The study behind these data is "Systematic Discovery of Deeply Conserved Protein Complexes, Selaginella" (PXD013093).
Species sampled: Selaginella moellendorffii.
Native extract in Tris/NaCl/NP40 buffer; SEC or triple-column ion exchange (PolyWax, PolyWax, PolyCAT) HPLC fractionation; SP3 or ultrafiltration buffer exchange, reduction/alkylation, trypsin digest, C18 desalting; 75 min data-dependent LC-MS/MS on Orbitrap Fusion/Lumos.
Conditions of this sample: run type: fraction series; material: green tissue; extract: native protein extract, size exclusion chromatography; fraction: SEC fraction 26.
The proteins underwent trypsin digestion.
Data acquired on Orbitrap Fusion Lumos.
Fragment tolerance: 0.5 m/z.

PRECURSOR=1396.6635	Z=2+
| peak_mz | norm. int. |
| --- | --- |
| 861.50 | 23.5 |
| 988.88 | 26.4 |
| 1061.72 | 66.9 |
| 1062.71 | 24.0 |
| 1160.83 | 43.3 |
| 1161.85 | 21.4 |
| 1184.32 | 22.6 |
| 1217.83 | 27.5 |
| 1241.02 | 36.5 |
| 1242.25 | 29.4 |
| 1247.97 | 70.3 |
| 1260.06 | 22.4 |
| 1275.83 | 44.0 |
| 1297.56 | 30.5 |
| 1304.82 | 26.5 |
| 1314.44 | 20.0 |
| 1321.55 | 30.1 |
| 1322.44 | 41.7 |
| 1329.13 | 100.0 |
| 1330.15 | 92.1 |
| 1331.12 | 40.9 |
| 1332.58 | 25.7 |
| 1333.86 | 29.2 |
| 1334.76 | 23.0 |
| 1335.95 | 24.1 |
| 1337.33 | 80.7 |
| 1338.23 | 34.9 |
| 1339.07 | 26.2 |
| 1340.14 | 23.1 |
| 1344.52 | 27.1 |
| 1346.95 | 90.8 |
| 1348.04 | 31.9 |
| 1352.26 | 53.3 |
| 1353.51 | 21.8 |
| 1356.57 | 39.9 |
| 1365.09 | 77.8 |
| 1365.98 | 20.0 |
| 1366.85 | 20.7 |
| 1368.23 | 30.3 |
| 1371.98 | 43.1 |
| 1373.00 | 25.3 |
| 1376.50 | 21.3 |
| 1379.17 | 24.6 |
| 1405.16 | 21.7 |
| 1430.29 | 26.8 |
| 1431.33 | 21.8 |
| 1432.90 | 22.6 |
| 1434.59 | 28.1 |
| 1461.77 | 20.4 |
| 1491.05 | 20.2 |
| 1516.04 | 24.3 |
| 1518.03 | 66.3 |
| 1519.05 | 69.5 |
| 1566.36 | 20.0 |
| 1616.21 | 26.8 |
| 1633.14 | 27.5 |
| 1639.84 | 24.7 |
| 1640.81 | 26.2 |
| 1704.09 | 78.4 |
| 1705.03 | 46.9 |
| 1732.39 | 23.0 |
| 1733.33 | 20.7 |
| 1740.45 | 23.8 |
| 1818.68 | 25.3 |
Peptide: VGGVIGYDNTLWNGSVVAEEDEPM[+15.9949]PK (90%)
Mods: oxidation on M24 | Explained intensity: 35% | Observed mass: 2791.312 Da
Marked peaks:
- y7, 861.50
- y9, 1061.72
- y9+i, 1062.71
- y10, 1160.83
- y10+i, 1161.85
- y21(2+), 1184.32
- y22(2+), 1241.02
- y11, 1260.06
- b12, 1275.83
- y12, 1346.95
- y12+i, 1348.04
- b13-18, 1371.98
- b13-18+i, 1373.00
- b15-18, 1516.04
- y14, 1518.03
- y14+i, 1519.05
- b16, 1633.14
- y15, 1704.09
- y15+i, 1705.03